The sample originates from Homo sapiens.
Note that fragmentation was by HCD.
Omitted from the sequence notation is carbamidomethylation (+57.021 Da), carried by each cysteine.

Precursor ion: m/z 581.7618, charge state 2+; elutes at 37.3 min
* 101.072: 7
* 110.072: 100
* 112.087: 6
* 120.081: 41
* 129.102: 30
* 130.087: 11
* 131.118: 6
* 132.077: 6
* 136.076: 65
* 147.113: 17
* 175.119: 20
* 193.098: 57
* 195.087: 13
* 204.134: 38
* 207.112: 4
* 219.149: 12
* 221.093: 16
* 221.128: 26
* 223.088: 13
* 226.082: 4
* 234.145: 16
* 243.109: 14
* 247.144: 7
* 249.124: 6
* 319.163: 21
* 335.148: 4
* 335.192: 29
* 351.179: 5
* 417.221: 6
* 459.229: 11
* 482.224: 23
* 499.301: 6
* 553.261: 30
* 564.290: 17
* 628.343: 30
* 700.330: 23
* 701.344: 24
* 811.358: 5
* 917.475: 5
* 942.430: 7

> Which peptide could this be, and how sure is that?
GYNQFAYDGK
Match confidence: 0.99

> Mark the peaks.
immonium Y = 136.076, a2+ = 193.098, immonium F = 120.081, y2+ = 204.134, y1-H2O+ = 129.102, y5+ = 553.261, y4+ = 482.224, y6+ = 700.330, y3+ = 319.163, y1+ = 147.113, b2+ = 221.093, int. NQ = 243.109, y1-NH3+ = 130.087, immonium Q = 101.072, y8+ = 942.430, y7-NH3+ = 811.358

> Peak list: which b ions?
b2.

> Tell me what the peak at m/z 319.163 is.
The identity of the m/z 319.163 peak is y3+: the last 3 residues (DGK), charge 1+.

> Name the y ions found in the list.
y1, y2, y3, y4, y5, y6 and y8.

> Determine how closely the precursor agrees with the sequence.
Calc. m/z 581.7618, error 0.0 ppm.